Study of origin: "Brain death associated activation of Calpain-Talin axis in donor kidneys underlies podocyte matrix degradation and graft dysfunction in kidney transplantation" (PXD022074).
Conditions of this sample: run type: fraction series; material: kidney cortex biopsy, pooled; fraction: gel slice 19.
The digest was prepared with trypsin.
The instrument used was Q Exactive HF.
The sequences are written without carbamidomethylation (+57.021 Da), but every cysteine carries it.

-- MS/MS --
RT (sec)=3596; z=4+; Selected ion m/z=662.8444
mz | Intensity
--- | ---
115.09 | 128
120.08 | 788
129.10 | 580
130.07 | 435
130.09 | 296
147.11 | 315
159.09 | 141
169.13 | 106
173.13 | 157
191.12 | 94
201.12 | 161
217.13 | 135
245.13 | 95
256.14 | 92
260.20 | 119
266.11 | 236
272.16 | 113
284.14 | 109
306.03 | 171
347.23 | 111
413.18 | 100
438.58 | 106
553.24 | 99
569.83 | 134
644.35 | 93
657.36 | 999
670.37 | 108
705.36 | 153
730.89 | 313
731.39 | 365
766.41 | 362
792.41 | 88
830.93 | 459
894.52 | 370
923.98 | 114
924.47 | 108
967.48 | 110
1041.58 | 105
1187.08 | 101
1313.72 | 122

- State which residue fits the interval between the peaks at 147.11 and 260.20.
  The observed gap, 113.09, agrees with the residue mass of leucine or isoleucine (L/I), 113.08.

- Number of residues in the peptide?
  It has 22 residues.

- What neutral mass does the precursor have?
  It is 2647.348 Da, since (m/z − 1.00728) × 4 gives that value.

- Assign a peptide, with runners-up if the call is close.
  KFDLNSPWEAFPVYRQPPESLK
Confidence in the match: almost certain, 99%

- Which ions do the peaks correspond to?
  120.08 is imm(F); 129.10 is y1-18; 130.09 is y1-17; 147.11 is y1; 159.09 is imm(W); 173.13 is internal-SL-28; 201.12 is internal-SL; 217.13 is internal-FP-28; 245.13 is internal-FP; 256.14 is internal-PW-28; 260.20 is y2; 284.14 is internal-PW; 347.23 is y3; 413.18 is internal-PWE; 438.58 is y11^3; 644.35 is internal-PVYRQ; 657.36 is y11^2; 670.37 is y6; 705.36 is b6; 730.89 is y12^2; 731.39 is y12^2 isotope; 766.41 is y13^2; 830.93 is y14^2; 923.98 is y15^2; 1187.08 is y20^2; 1313.72 is y11

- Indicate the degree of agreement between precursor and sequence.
  theoretical_mz=662.8431; error=+1.9 ppm.

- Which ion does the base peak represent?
  The identity of the m/z 657.36 peak is y11^2: the last 11 residues (PVYRQPPESLK), charge 2+.